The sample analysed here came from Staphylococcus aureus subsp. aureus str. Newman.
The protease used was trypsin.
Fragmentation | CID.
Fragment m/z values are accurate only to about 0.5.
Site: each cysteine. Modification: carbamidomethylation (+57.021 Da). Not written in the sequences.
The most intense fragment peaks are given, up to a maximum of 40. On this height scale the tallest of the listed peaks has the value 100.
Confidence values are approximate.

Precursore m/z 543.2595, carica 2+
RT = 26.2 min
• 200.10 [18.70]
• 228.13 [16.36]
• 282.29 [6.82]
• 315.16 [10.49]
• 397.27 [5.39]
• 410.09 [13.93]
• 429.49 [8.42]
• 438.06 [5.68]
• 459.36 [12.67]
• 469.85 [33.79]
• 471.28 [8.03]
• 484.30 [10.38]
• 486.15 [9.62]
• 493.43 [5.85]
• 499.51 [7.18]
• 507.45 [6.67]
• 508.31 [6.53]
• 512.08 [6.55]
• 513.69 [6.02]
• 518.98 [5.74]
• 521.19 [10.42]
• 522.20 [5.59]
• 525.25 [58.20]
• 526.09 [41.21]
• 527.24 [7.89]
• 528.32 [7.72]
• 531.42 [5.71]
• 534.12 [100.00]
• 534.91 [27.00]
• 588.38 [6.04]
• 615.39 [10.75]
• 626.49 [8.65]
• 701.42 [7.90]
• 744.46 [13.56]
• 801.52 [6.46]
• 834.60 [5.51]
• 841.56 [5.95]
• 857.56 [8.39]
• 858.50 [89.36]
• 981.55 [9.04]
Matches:
- NINEMSGGQK[+8.0142] (secure)
Monoisotopic mass: 1084.5063 Da | Mass error: -1.7 ppm | Share of listed intensity explained: 44% | Cleavages seen: 5 of 9 | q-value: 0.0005 | Precursor neutral mass: 1084.504 Da | Residues whose order the peaks leave open: N1-I2, G7-K10
Peak identities:
• 200.10 [18.70] = a2+
• 228.13 [16.36] = b2+
• 282.29 [6.82] = unassigned
• 315.16 [10.49] = unassigned
• 397.27 [5.39] = y4+
• 410.09 [13.93] = unassigned
• 429.49 [8.42] = unassigned
• 438.06 [5.68] = unassigned
• 459.36 [12.67] = unassigned
• 469.85 [33.79] = unassigned
• 471.28 [8.03] = b4+
• 484.30 [10.38] = y5+
• 486.15 [9.62] = unassigned
• 493.43 [5.85] = unassigned
• 499.51 [7.18] = unassigned
• 507.45 [6.67] = unassigned
• 508.31 [6.53] = unassigned
• 512.08 [6.55] = unassigned
• 513.69 [6.02] = unassigned
• 518.98 [5.74] = unassigned
• 521.19 [10.42] = unassigned
• 522.20 [5.59] = unassigned
• 525.25 [58.20] = unassigned
• 526.09 [41.21] = unassigned
• 527.24 [7.89] = unassigned
• 528.32 [7.72] = unassigned
• 531.42 [5.71] = unassigned
• 534.12 [100.00] = precursor-H2O++
• 534.91 [27.00] = unassigned
• 588.38 [6.04] = unassigned
• 615.39 [10.75] = y6+
• 626.49 [8.65] = unassigned
• 701.42 [7.90] = unassigned
• 744.46 [13.56] = y7+
• 801.52 [6.46] = unassigned
• 834.60 [5.51] = unassigned
• 841.56 [5.95] = y8-NH3+
• 857.56 [8.39] = unassigned
• 858.50 [89.36] = y8+
• 981.55 [9.04] = unassigned